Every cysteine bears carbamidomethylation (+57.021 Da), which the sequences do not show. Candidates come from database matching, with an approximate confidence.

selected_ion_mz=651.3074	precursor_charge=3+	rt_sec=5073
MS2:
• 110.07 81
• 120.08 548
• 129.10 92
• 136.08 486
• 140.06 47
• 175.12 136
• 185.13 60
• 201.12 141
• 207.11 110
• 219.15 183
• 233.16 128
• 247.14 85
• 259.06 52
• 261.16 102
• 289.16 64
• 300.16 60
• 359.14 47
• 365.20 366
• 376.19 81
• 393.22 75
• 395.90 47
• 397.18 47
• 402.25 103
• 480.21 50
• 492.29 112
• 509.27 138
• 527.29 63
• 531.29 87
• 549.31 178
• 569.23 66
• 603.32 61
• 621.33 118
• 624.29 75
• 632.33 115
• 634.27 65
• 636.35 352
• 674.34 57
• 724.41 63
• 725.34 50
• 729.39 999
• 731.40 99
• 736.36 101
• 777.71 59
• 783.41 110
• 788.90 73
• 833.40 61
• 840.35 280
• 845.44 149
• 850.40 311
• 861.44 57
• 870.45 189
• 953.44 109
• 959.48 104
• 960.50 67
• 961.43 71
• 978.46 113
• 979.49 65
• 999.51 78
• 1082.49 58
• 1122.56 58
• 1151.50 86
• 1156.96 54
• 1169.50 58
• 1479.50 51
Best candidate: DEVHMLDIESFSFLNR - 90%
Calculated monoisotopic mass: 1950.9146 Da
Precursor mass error: -7.3 ppm
Intensity explained: 33%
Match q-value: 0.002
From protein: RuvB-like 2 (Ruvbl2, Q9WTM5)
Protein's organism: Mus musculus
Observed mass: 1950.900 Da
Cleavage: one end was not made by the enzyme
Fragment assignments:
- y1, 175.12
- y2, 289.16
- y3, 402.25
- y4, 549.31
- y5, 636.35
- y6, 783.41
- y7, 870.45
- y8, 999.51
- y12++, 736.36
- b6, 725.34
- b7, 840.35
- b8, 953.44
- b9, 1082.49
- b10, 1169.50
- y14-H2O++, 845.44
- b10-H2O, 1151.50
- imm(H), 110.07
- imm(F), 120.08

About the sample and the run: The material is from Mus musculus. Sample conditions: material: primary myoblasts; genotype: floxed control (Tnf flox); time: 2 days differentiation; extract: nuclear protein fraction. Digestion enzyme: trypsin. Instrument: Orbitrap Exploris 480; fragmentation: HCD.